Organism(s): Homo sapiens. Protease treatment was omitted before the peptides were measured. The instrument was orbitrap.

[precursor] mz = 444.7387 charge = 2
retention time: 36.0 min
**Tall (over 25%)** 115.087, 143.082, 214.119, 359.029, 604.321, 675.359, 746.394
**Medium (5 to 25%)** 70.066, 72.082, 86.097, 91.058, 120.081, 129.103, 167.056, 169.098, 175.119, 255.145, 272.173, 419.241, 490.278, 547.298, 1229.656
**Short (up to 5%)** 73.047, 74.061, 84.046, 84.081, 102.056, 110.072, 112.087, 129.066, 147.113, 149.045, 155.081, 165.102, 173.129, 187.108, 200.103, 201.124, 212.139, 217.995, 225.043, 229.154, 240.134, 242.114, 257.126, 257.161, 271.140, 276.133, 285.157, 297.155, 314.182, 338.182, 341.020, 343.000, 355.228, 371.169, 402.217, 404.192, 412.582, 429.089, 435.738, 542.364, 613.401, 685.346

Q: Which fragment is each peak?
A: 175.119 (y1), 272.173 (y2), 419.241 (y3), 490.278 (y4), 547.298 (y5), 604.321 (y6), 675.359 (y7), 338.182 (y7++), 746.394 (y8), 143.082 (b2), 214.119 (b3), 285.157 (b4), 255.145 (y2-NH3), 402.217 (y3-NH3), 115.087 (a2), 257.161 (a4), 435.738 (precursor-H2O++), 129.066 (int AG), 200.103 (int AAG), 257.126 (int AAGG), 271.140 (int AAAG), 276.133 (int GAF), 70.066 (P immonium), 112.087 (R-NH3 immonium), 120.081 (F immonium)

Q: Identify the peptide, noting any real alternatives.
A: AAAAGGAFPR [high]

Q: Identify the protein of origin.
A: Sortilin (SORT1, Q99523), residues 62 to 71.

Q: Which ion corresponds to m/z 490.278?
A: The ion y4 accounts for m/z 490.278: the last 4 residues (AFPR), charge 1+.

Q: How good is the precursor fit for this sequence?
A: The computed m/z is 444.7380; the error is therefore +1.7 ppm.

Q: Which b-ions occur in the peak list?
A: b2, b3 and b4.